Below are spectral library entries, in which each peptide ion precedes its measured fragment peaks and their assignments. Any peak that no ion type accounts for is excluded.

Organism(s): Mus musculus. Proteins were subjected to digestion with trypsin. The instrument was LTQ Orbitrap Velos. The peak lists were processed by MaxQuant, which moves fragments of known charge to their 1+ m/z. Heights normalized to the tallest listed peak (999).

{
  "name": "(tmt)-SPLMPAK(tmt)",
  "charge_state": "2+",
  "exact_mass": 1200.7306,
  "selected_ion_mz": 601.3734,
  "peak_list": {"183.150": [109, "PL-CO internal"], "211.145": [179, "PL internal"], "230.171": [788, "cleaved tag"], "289.208": [287, "a1"], "317.204": [493, "b1"], "342.186": [42, "PLM internal"], "376.277": [254, "y1"], "447.314": [62, "y2"], "499.346": [132, "a3"], "527.340": [311, "b3"], "544.368": [999, "y3"], "630.387": [141, "a4"], "658.383": [334, "b4"], "675.410": [279, "y4"], "788.496": [61, "y5"], "826.473": [31, "b6"], "885.546": [345, "y6"], "1201.743": [450, "precursor"]}
}
Confidence: 0.99

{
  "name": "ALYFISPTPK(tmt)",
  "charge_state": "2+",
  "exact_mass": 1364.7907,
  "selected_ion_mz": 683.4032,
  "peak_list": {"120.081": [137, "immonium F"], "136.076": [955, "immonium Y"], "157.098": [33, "SP-CO internal"], "157.134": [167, "a2"], "171.113": [36, "PT-CO internal"], "185.092": [36, "SP internal"], "185.129": [241, "b2"], "199.108": [37, "PT internal"], "201.123": [42, "IS internal"], "230.170": [324, "cleaved tag"], "233.165": [69, "FI-CO internal"], "249.160": [32, "LY-CO internal"], "261.160": [41, "FI internal"], "277.154": [35, "LY internal"], "283.145": [236, "YF-CO internal"], "311.139": [151, "YF internal"], "348.192": [364, "b3"], "376.276": [141, "y1"], "424.224": [28, "LYF internal"], "467.265": [31, "a4"], "473.329": [999, "y2"], "495.259": [34, "b4"], "556.367": [30, "y3-H2O"], "574.378": [110, "y3"], "671.430": [368, "y4"], "758.462": [396, "y5"], "871.549": [67, "y6"]}
}
Confidence: 0.99